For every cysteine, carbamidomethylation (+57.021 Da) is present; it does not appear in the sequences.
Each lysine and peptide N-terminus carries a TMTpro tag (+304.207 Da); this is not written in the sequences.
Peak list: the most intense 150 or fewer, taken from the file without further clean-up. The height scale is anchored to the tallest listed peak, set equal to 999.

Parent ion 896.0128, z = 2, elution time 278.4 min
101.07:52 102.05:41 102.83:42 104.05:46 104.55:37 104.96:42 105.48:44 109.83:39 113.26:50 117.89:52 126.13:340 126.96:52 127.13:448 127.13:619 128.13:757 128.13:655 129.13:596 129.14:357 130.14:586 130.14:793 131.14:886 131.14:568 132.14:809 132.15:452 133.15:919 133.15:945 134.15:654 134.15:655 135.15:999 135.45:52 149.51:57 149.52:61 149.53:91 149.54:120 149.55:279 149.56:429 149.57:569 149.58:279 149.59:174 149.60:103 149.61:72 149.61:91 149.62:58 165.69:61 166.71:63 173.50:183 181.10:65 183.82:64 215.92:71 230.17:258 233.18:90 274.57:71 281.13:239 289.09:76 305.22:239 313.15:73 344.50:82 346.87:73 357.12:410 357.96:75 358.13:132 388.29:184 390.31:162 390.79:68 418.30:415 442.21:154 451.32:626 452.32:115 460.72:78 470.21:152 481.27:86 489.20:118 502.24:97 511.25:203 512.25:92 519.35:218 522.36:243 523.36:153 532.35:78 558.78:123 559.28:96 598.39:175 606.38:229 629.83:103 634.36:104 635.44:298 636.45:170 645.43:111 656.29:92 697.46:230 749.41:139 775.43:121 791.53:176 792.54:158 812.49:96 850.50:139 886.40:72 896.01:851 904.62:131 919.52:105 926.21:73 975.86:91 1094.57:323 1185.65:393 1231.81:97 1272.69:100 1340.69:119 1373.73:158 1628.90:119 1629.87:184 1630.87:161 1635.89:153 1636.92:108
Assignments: reporter (135.15), reporter (133.15), reporter (133.15), reporter (131.14), precursor++ (896.01), reporter (132.14), reporter (130.14), reporter (128.13), reporter (128.13), reporter (134.15), reporter (134.15), y1+ (451.32), reporter (127.13), reporter (129.13), reporter (130.14), reporter (131.14), reporter (132.15), reporter (127.13), b1+ (418.30), y7+ (1185.65), reporter (129.14), reporter (126.13), b7+ (1094.57), intact tag (305.22), y3+ (697.46), b3+ (606.38), b2+ (519.35), y2+ (598.39), a1+ (390.31), y9+ (1373.73), b5+ (850.50), int(PFED) (489.20), y1+ isotope (452.32), y8+ (1272.69), y4+ (812.49), immonium E (102.05)
Top hit: LTSPFEDVFK [confident, 99%]
Calculated mass: 1790.0111 Da; Bonds covered: 8 of 9; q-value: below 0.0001; Protein's organism: Mus musculus; Measured neutral mass: 1790.011 Da; Residues whose order the peaks leave open: P4-F5

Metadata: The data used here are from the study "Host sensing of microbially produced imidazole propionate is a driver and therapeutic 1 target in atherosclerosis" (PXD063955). Sample: Mus musculus. Enzymatic digestion was performed using trypsin. How were the spectra acquired? On Orbitrap Fusion, using HCD.